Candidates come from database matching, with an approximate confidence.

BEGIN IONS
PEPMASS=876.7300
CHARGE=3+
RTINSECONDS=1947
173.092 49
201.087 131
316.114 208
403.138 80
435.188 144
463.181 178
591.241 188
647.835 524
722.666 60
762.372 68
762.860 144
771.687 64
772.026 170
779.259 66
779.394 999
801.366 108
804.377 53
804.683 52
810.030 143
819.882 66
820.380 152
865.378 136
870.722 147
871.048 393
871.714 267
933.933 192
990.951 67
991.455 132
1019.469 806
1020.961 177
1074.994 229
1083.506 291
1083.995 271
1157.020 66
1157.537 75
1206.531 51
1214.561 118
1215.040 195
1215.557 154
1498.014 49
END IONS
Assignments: 173.092 a2; 201.087 b2; 316.114 b3; 435.188 a4; 463.181 b4; 591.241 b5; 647.835 y11++; 762.372 y13++; 771.687 y20+++; 772.026 y20+++ M+1; 810.030 y21+++; 819.882 y14++; 870.722 p-H2O+++; 871.048 p-NH3+++; 933.933 y16++; 990.951 y17++; 991.455 y17++ M+1; 1019.469 y18++; 1074.994 y19-NH3++; 1083.506 y19++; 1157.020 y20++; 1214.561 y21++
Ranking:
  AEDFQGNDLDNDPNRGNQVERPQ	0.90
Chemical formula: C106H162N36O43; Error: +3.2 ppm; Share of listed intensity explained: 59%; From protein: Protein SSX2 (SSX2, Q16385); Observed mass: 2627.168 Da; Order not shown by the fragments: A1-E2, D8-L9, N11-D12, P13-Q23

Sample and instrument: Source organism: Homo sapiens. Spectra were acquired by HCD fragmentation.